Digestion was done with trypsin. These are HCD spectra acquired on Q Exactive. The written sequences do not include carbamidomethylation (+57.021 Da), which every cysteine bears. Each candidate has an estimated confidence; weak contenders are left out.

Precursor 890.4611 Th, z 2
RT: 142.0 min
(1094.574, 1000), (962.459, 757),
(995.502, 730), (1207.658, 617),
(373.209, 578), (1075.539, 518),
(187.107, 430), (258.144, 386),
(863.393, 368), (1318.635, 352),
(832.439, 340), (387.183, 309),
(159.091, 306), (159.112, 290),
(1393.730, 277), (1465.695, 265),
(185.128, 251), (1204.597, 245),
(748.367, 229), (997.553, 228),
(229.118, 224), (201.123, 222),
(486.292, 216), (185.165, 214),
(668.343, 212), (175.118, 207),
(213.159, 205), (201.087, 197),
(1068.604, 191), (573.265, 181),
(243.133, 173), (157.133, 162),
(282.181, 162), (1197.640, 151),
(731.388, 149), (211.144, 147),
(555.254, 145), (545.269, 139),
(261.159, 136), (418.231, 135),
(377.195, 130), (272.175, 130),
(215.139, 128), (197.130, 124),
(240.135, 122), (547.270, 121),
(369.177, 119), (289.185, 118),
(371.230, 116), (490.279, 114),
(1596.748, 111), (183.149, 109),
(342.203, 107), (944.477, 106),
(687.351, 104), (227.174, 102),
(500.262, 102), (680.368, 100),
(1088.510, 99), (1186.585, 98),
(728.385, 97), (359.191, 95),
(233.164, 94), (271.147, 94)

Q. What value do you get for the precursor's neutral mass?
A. Taking the proton mass 1.00728 off the m/z and then multiplying by 2 gives 1778.908 Da.

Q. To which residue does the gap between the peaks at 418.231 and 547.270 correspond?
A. The step is 129.039; glutamate (E) has residue mass 129.043 and matches it.

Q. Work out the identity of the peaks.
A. y10 (1094.574), y9 (995.502), y11 (1207.658), b2 (187.107), b3 (258.144), y8 (832.439), b4 (387.183), immonium W (159.091), a2 (159.112), y12 (1393.730), internal-AL (185.128), y2-NH3 (201.123), internal-IV-CO (185.165), b6-H2O (668.343), internal-IV (213.159), internal-AE (201.087), b5 (573.265), internal-LE (243.133), internal-AL-CO (157.133), y7 (731.388), b5-H2O (555.254), a5 (545.269), y4 (418.231), internal-LE-CO (215.139), b3-H2O (240.135), y5 (547.270), b4-H2O (369.177), y3 (289.185), a4 (359.191)

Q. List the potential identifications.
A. SVAEWIVYTALEEAAK
How sure: secure

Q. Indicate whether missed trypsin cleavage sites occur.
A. Missed sites: 0.

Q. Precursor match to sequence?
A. The error is -0.8 ppm relative to the theoretical m/z of 890.4618.

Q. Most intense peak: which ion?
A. The ion y10 gives the peak at m/z 1094.574; it corresponds to the last 10 residues (VYTALEEAAK), charge 1+.